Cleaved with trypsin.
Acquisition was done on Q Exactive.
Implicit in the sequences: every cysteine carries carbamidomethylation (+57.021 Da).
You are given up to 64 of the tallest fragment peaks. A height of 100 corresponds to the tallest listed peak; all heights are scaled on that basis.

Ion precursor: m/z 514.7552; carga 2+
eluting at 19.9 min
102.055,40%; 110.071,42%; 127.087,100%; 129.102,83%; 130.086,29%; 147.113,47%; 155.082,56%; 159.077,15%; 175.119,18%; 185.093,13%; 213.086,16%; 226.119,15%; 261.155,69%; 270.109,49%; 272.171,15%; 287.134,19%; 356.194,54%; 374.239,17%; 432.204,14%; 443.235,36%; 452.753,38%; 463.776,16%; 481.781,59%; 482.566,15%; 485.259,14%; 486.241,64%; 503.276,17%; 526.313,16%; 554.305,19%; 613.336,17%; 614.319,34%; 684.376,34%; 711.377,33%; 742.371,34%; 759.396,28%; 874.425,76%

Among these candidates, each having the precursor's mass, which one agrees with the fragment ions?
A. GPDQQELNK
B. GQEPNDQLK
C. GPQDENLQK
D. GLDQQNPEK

GPDQQELNK, labeled A. The b and y ion matches total 9 for A, 3 for B, 4 for C and 2 for D.

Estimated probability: 0.99
Interpreted peaks:
y1	147.113
y2	261.155
y3	374.239
y4	503.276
y6	759.396
y7	874.425
y8++	486.241
b2	155.082
b3	270.109
y1-H2O	129.102
y1-NH3	130.086
y5-H2O	613.336
y5-NH3	614.319
y6-NH3	742.371
a2	127.087
PD-CO internal	185.093
PD internal	213.086
Imm-E	102.055